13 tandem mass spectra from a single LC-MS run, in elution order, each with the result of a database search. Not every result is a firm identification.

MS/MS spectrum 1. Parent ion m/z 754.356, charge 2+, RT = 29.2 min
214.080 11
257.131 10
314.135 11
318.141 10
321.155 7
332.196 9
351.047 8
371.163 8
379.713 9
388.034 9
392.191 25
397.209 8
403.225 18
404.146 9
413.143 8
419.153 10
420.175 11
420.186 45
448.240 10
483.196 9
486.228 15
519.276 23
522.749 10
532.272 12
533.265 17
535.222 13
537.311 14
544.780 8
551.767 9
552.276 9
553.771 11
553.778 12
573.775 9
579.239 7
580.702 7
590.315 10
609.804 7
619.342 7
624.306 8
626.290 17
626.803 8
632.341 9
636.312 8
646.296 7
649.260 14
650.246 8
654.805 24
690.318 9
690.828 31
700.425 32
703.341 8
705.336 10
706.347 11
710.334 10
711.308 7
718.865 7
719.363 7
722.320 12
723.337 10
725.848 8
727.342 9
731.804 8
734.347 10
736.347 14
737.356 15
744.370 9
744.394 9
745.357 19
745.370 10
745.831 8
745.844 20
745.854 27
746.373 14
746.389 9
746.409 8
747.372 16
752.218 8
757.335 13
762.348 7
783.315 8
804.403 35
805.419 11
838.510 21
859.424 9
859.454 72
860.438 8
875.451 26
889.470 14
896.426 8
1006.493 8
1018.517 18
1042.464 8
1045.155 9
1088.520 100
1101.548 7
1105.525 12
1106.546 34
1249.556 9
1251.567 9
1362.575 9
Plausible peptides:
- AGAGYNN[Deamidated]IDVEAANK	0.70
- AGAGYN[Deamidated]NIDVEAANK	0.25
From protein: Glyoxylate reductase (NEF87_002044, A0ABY6HQJ2); Position in protein: 75-89; Protein's organism: Candidatus Lokiarchaeum
Marked peaks for the leading candidate: y3 (332.20); a5 (392.19); y4 (403.23); b5 (420.19); y5 (532.27); y11^2+ (626.29); y12-NH3^2+ (646.30); b7 (649.26); y12^2+ (654.81); y13^2+ (690.32); y14-NH3^2+ (710.33); a8 (734.35); parent-H2O^2+ (745.36); parent-NH3^2+ (745.84); y7 (746.37); b8 (762.35); y8 (859.45); y10 (1088.52); y11 (1251.57)

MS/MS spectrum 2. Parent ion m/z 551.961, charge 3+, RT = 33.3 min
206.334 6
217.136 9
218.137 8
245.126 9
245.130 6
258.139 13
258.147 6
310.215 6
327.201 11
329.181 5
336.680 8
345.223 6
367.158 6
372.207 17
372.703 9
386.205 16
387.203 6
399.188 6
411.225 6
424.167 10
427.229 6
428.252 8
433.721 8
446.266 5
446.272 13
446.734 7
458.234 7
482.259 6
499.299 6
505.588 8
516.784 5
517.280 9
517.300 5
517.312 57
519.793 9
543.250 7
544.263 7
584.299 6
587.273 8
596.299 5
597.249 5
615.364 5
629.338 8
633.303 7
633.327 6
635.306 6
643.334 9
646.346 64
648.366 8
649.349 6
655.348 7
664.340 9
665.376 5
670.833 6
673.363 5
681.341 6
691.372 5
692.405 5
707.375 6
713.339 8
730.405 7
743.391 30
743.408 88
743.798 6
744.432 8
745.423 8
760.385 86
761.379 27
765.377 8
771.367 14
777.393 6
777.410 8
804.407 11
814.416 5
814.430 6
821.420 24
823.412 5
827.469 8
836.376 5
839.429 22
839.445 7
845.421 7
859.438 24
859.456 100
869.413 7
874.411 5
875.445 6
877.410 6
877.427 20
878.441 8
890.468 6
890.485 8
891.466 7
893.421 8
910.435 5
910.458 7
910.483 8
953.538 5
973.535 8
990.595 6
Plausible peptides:
- KPYYISSAPEATGIR at M+1	0.99
PTMs: none; From protein: Serine/threonine-protein kinase PknD (NEF87_001219, A0ABY6HN43); Position in protein: 380-394; Protein's organism: Candidatus Lokiarchaeum
Marked peaks: y3 (345.22); y7^2+ (372.21); int(PEAT) (399.19); y4 (446.27); b8-H2O^2+ (446.73); y5-H2O (499.30); y5 (517.31); y6-NH3 (629.34); y6 (646.35); b5 (665.38); y7 (743.41); y8 (814.43); b7-H2O (821.42); b7 (839.43); b8 (910.46)

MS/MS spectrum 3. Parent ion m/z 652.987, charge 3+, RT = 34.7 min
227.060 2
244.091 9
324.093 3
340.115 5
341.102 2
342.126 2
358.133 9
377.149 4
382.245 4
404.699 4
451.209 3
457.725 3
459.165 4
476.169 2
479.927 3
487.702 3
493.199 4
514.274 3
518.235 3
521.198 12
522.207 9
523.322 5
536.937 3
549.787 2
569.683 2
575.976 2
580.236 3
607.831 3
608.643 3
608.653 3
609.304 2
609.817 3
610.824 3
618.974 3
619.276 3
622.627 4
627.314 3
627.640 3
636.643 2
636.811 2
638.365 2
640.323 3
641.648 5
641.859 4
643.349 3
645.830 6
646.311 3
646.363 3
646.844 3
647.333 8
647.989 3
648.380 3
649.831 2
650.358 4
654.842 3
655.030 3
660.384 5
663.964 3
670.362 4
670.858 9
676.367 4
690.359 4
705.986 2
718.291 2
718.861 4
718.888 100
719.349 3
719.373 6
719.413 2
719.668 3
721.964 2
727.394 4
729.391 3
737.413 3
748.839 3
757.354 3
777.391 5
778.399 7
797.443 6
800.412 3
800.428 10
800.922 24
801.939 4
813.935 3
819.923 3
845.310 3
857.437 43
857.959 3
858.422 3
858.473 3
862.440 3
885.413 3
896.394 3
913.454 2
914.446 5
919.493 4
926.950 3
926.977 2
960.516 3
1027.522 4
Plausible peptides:
- DQNYPGAIAIHHPN[Ammonia-loss]VAEK	0.60
Marked peaks: b2 (244.09); b3 (358.13); y8^2+ (457.73); a4 (493.20); y9^2+ (514.27); b4 (521.20); int(PGAIAI) (523.32); y10^2+ (549.79); y6 (640.32); y12^2+ (641.86); y13^2+ (670.36); y14^2+ (718.89); y7 (777.39); y15^2+ (800.41); y16^2+ (857.44); y8 (914.45); y9 (1027.52)

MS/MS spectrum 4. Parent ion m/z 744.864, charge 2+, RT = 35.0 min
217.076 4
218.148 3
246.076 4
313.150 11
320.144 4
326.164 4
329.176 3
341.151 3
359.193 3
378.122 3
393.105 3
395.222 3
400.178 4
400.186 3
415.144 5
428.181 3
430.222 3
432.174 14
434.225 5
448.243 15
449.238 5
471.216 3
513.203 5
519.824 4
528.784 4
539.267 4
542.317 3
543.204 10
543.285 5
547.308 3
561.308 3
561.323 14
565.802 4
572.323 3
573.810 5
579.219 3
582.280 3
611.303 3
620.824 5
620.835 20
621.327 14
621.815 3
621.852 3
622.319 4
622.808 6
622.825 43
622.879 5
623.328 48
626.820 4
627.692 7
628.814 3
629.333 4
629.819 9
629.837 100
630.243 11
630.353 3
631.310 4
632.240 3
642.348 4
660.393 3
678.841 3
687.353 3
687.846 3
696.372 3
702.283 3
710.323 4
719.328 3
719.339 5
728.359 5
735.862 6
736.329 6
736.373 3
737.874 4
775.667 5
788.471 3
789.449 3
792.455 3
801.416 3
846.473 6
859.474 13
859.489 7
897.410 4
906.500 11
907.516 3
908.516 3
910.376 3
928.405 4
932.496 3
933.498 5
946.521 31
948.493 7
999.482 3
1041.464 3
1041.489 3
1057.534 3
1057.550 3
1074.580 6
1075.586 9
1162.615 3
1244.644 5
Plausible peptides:
- DDPSQSANLLTEAK	0.75
Marked peaks: y2 (218.15); int(PSQ) (313.15); y3-H2O (329.18); int(PSQS) (400.19); b4 (415.14); int(DPSQ) (428.18); y4-H2O (430.22); y4 (448.24); y10-H2O^2+ (528.78); b5 (543.20); y5 (561.32); y12-H2O^2+ (620.84); y12-NH3^2+ (621.33); y12^2+ (629.84); b6 (630.24); y13-NH3^2+ (678.84); y13^2+ (687.35); parent-H2O^2+ (735.86); y8 (859.49); b9-H2O (910.38); b9 (928.41); y9 (946.52); b10 (1041.49); y10-NH3 (1057.55); y10 (1074.58)

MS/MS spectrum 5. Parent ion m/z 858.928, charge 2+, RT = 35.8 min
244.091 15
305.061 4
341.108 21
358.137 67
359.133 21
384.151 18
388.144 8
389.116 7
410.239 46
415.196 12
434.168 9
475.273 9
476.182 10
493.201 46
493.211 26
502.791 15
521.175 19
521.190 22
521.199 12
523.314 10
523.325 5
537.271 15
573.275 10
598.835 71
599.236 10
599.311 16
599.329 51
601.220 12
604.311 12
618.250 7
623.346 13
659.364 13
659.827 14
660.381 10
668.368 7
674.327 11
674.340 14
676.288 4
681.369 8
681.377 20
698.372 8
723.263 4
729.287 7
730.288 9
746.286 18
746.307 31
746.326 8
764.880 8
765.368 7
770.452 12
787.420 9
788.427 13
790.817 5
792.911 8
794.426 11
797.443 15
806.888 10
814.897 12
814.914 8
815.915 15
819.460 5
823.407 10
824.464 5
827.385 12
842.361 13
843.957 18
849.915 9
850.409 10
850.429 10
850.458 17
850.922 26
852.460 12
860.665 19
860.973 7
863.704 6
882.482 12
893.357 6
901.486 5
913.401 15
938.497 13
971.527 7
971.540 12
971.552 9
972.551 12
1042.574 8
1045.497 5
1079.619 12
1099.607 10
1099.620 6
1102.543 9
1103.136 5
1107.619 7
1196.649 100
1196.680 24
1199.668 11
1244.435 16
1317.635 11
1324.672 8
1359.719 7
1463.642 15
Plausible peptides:
- DQNYPGAIAIHHPNVA	0.99
PTMs: none; From protein: Protease 1 (P15636); Position in protein: 343-358; Protein's organism: Achromobacter lyticus; Cleavage: one end was not made by the enzyme
Marked peaks: b2 (244.09); b3-NH3 (341.11); b3 (358.14); int(PGAIA) (410.24); a4 (493.20); b4 (521.20); int(PGAIAI) (523.33); y5 (537.27); y12^2+ (598.84); b5-NH3 (601.22); b5 (618.25); y6 (674.34); b7-NH3 (729.29); b7 (746.31); b14^2+ (764.88); y7 (787.42); y15-NH3^2+ (792.91); b8-NH3 (842.36); parent-H2O^2+ (849.92); parent-NH3^2+ (850.41); b9-NH3 (913.40); y9 (971.54); y9 isotope (972.55); y10 (1042.57); y11 (1099.61); y12 (1196.65); b12 (1317.64); y13 (1359.72)

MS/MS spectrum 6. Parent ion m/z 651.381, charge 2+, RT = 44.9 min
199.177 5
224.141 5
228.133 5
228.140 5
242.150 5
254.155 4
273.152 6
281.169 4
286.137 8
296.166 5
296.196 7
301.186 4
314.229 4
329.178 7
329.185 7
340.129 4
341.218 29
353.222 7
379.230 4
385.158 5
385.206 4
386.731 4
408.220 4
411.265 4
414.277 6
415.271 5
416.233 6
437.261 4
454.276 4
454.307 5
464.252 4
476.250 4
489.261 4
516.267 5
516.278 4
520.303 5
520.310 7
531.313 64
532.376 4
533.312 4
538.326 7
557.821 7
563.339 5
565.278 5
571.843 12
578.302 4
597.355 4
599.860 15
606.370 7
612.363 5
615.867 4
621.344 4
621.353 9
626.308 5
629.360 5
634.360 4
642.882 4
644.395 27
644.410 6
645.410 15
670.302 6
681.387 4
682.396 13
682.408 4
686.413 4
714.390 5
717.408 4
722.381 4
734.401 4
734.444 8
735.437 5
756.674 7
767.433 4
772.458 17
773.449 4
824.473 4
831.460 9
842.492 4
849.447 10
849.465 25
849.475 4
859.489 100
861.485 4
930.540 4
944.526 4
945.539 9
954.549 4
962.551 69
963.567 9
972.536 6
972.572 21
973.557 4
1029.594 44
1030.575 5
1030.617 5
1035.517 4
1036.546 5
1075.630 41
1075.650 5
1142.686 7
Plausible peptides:
- ASLGISQLPSSLK at M+1	0.99
PTMs: none; From protein: Glutamine synthetase (NEF87_001499, A0ABY6HRL2); Position in protein: 364-376; Protein's organism: Candidatus Lokiarchaeum
Marked peaks: a4 (301.19); b4 (329.19); int(LPSS) (385.21); y7^2+ (386.73); y5 (531.31); y11^2+ (571.84); y6 (644.40); y7 (772.46); b9-H2O (849.48); y8 (859.49); y9 (972.57); y10 (1029.59); y11 (1142.69)

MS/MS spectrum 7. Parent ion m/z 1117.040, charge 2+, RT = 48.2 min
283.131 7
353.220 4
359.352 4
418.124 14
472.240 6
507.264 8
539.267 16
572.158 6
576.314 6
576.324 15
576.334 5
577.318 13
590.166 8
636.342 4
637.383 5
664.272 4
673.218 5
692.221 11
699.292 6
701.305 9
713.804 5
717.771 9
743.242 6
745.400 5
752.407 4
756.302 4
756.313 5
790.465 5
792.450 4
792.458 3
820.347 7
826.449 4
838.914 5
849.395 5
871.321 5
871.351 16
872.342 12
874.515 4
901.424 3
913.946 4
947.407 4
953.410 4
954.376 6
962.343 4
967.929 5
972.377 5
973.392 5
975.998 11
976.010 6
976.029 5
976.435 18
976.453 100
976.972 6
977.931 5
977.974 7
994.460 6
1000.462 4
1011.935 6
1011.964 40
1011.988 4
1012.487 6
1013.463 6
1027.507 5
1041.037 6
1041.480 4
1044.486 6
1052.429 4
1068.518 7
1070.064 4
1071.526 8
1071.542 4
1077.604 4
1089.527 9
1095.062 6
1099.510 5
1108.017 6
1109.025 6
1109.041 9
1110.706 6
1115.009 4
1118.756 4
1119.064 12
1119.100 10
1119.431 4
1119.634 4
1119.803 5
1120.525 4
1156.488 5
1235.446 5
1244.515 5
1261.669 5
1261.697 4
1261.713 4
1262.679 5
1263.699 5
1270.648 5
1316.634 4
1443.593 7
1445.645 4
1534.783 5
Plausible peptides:
- PLAPC[Carbamidomethyl]C[Carbamidomethyl]GDTPSSTVTLGC[Carbamidomethyl]LVK	0.99
PTMs: carbamidomethylation on C5, carbamidomethylation on C6 and carbamidomethylation on C18; Cleavage: one end was not made by the enzyme
Marked peaks: int(PC[Carbamidomethyl]C[Carbamidomethyl]) (418.12); int(PSSTV) (472.24); b5 (539.27); y5 (576.31); b6 (699.29); b7 (756.31); y7 (790.47); y16-H2O^2+ (838.91); b8 (871.35); b9-H2O (954.38); y18-NH3^2+ (967.93); b9 (972.38); y18^2+ (976.45); y19^2+ (1011.96); y20^2+ (1068.52); y10 (1077.60); parent-H2O^2+ (1108.02); b11 (1156.49); y12 (1261.67); y12 isotope (1262.68); y15 (1534.78)

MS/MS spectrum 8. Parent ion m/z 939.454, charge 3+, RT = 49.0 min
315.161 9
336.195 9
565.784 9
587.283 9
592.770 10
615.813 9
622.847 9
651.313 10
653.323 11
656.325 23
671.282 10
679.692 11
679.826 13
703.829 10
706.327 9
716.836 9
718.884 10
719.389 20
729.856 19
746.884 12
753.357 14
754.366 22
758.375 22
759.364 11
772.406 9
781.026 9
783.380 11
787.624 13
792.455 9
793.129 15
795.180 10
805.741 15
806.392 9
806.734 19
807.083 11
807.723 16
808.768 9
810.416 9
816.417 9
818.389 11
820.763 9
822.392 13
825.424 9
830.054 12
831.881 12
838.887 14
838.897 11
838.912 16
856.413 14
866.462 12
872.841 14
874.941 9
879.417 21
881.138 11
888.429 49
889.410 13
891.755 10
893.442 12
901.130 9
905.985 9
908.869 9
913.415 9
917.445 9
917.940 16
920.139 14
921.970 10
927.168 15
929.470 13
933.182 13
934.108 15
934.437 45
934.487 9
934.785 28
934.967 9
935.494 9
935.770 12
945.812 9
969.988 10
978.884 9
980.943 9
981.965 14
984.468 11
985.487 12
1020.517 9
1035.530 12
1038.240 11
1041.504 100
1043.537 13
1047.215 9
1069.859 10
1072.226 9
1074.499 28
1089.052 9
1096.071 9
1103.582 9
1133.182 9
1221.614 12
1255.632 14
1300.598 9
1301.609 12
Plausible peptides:
- MKPEEC[Carbamidomethyl]TVVVQGFGNVGQYTC[Carbamidomethyl]LTAK	0.90
PTMs: carbamidomethylation on C6 and carbamidomethylation on C21; From protein: Glutamate dehydrogenase (NEF87_004432, A0ABY6HZ48); Position in protein: 207-231; Protein's organism: Candidatus Lokiarchaeum; Cleavage: one end was not made by the enzyme
Marked peaks: b10^2+ (587.28); b11^2+ (651.31); y12^2+ (656.33); b12^2+ (679.83); y13^2+ (729.86); b13^2+ (753.36); y14^2+ (758.38); y15^2+ (822.39); b15^2+ (838.89); y7 (856.41); b16-H2O^2+ (879.42); b16^2+ (888.43); y8 (984.47); y9 (1041.50); b9 (1074.50); b11 (1301.61)

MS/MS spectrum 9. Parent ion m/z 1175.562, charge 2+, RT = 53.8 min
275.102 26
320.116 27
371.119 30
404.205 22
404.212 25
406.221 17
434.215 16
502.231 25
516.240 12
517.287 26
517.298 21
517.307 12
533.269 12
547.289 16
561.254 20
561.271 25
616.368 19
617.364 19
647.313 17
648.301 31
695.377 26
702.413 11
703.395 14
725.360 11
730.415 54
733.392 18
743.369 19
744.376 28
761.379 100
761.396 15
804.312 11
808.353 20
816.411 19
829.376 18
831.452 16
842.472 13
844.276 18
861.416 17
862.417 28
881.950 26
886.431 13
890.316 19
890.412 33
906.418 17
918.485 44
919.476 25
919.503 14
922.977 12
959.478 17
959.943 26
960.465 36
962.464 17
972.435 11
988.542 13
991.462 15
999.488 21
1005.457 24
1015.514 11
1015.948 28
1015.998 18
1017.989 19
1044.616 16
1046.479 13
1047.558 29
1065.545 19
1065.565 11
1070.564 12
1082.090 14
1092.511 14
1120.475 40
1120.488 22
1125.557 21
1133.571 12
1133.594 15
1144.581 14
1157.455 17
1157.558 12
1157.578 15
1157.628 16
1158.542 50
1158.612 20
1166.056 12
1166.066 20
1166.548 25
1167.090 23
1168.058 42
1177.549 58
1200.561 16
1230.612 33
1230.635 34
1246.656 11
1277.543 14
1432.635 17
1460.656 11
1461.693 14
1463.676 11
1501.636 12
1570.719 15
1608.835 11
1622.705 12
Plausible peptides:
- N[Deamidated]GFIQSLKDDPSQSTNVLGEAK at M+1	0.90
PTMs: deamidation on N1; From protein: Immunoglobulin G-binding protein A (spa, P38507); Position in protein: 123-144; Protein's organism: Staphylococcus aureus
Marked peaks: y4 (404.21); y5 (517.30); a5 (533.27); b5 (561.27); y6 (616.37); b6 (648.30); y7 (730.42); a7 (733.39); b7-H2O (743.37); b7-H2O isotope (744.38); b7 (761.38); y8 (831.45); y17-NH3^2+ (886.43); y9 (918.49); y19^2+ (1015.51); y11 (1133.57); parent-H2O^2+ (1166.07); parent-NH3^2+ (1166.55); y12 (1230.64)

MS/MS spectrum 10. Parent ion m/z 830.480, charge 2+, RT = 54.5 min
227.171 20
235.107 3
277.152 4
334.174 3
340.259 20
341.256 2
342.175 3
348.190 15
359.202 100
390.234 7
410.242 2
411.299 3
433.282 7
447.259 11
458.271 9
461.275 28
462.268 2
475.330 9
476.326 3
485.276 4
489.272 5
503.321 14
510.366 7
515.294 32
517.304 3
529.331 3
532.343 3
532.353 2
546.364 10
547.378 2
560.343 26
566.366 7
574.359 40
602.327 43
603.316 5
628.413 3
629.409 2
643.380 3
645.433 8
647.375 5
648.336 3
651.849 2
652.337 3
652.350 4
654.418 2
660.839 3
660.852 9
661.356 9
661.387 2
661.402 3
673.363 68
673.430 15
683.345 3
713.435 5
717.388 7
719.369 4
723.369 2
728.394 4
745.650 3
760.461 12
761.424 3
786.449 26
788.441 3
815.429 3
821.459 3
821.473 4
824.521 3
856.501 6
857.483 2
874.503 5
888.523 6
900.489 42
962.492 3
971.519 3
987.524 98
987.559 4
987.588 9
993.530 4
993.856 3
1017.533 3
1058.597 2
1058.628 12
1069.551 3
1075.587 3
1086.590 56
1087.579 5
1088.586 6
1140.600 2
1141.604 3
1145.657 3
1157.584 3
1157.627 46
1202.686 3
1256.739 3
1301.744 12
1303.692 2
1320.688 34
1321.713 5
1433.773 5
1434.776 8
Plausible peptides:
- GLIYRASLLASGVPSR	0.75
Marked peaks: y3-NH3 (342.18); y3 (359.20); b4 (447.26); y4 (458.27); y10-NH3^2+ (485.28); y5 (515.29); y6 (602.33); y7 (673.36); b7 (761.42); y8 (786.45); parent-H2O^2+ (821.47); b8-H2O (856.50); b8-NH3 (857.48); b8 (874.50); b9 (987.59); b10 (1058.63); b11 (1145.66); b12 (1202.69); b13 (1301.74)

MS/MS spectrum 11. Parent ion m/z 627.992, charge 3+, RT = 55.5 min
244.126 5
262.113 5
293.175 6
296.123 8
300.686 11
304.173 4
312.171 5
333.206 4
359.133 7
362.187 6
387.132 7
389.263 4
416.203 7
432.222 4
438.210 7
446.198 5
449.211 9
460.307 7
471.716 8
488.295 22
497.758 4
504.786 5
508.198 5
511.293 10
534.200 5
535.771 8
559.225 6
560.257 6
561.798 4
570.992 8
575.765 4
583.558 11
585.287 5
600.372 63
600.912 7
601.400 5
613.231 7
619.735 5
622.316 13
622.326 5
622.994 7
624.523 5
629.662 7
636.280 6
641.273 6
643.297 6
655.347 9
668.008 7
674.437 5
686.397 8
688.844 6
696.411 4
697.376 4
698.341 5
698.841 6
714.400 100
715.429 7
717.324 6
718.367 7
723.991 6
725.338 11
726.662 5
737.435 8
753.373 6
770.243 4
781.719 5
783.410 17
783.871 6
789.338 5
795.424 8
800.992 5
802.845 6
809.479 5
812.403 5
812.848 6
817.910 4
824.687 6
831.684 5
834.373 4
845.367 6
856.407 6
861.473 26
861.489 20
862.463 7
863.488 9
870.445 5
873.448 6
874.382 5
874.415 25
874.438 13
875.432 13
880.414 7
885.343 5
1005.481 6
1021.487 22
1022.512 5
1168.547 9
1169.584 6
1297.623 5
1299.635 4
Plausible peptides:
- RFLAPEC[Carbamidomethyl]FFNPSVIGK	0.99
PTMs: carbamidomethylation on C7; From protein: Actin, cytoplasmic 2 (NEF87_003313, A0ABY6HUK8); Position in protein: 257-272; Protein's organism: Candidatus Lokiarchaeum; Cleavage: one end was not made by the enzyme
Marked peaks: b5^2+ (293.18); y6^2+ (300.69); b2 (304.17); int(PEC[Carbamidomethyl]) (387.13); a3 (389.26); int(FNPS) (446.20); b4 (488.30); y9^2+ (504.79); int(PEC[Carbamidomethyl]F) (534.20); b9-H2O^2+ (575.77); y6 (600.37); parent-NH3^3+ (622.32); a6 (686.40); y12-H2O^2+ (688.84); y7-H2O (696.41); b6-NH3 (697.38); b6 (714.40); b12-NH3^2+ (725.34); b7-H2O (856.41); y8 (861.49); b7 (874.42); b8 (1021.49); b9 (1168.55); y11 (1297.62)

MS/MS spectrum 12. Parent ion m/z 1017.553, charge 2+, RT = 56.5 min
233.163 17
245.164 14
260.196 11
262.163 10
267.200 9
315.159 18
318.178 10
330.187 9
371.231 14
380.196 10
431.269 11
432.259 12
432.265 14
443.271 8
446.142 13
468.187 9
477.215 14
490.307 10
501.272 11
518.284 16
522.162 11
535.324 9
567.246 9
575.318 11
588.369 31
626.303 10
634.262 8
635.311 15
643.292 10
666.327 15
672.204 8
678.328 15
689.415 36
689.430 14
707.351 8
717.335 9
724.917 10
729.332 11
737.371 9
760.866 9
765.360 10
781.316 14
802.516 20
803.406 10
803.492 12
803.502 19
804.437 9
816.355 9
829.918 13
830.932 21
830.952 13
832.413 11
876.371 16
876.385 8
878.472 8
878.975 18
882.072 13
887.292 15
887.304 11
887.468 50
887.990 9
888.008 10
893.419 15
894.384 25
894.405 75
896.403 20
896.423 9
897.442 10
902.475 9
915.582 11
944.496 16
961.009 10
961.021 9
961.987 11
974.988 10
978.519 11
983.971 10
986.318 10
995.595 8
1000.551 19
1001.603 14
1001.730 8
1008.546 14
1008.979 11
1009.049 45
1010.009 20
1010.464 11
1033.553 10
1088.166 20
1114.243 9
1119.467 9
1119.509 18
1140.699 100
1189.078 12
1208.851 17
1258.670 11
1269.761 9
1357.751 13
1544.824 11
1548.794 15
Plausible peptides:
- IFIGSGCSEPQILTTQLVK	0.99
PTMs: none; From protein: Butyrate:acetyl-CoA coenzyme A-transferase (NEF87_002049, A0ABY6HTJ0); Position in protein: 36-54; Protein's organism: Candidatus Lokiarchaeum
Marked peaks: a2 (233.16); b4 (431.27); b6 (575.32); y5 (588.37); b7 (678.33); y6 (689.42); b8 (765.36); y7 (802.52); y16^2+ (830.93); b9-H2O (876.39); y17-H2O^2+ (878.47); y17-NH3^2+ (878.98); y17^2+ (887.47); b9 (894.41); y8 (915.58); y18^2+ (961.01); parent-H2O^2+ (1008.55); parent-NH3^2+ (1009.05); b11 (1119.51); y10 (1140.70); y11 (1269.76)

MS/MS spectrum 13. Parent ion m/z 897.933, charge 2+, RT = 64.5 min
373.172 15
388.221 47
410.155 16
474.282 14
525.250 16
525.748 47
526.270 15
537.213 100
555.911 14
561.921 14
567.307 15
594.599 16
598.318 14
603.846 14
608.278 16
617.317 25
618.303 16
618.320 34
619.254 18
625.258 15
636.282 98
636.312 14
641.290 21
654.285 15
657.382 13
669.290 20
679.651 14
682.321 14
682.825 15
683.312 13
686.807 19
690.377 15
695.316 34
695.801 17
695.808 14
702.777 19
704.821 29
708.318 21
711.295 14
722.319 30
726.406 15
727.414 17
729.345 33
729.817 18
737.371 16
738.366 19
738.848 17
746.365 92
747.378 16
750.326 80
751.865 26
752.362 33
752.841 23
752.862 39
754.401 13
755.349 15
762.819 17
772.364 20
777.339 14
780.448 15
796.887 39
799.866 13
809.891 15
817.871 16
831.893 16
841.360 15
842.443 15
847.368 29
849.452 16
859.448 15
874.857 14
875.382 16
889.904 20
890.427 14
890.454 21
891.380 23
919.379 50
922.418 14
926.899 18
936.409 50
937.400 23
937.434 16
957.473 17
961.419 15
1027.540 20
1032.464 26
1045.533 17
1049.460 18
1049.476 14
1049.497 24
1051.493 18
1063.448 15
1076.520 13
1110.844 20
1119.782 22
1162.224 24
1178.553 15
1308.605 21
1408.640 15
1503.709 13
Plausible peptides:
- VC[Carbamidomethyl]NYVNWIQQ[Deamidated]TIAAN	0.45
- VC[Carbamidomethyl]NYVNWIQQTIAAN[Deamidated]	0.30
- VC[Carbamidomethyl]NYVNWIQ[Deamidated]QTIAAN	0.25
From protein: Trypsin (P00761); Position in protein: 217-231; Protein's organism: Sus scrofa
Marked peaks for the leading candidate: y4 (388.22); b4 (537.21); y6 (618.30); b5-NH3 (619.25); b5 (636.28); y7-NH3 (729.35); y7 (746.37); b6 (750.33); y8 (859.45); b7-NH3 (919.38); b7 (936.41); y9-H2O (1027.54); b8-NH3 (1032.46); y9 (1045.53); b8 (1049.50); b12-NH3 (1503.71)

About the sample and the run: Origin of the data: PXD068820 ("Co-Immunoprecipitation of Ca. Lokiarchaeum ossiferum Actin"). The sample originates from Candidatus Lokiarchaeum ossiferum. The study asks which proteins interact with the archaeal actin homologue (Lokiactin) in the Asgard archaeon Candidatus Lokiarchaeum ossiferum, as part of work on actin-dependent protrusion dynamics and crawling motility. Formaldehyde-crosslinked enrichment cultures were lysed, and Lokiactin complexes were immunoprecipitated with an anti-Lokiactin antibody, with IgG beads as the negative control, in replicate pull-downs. Proteins were digested with trypsin. Instrument = timsTOF HT.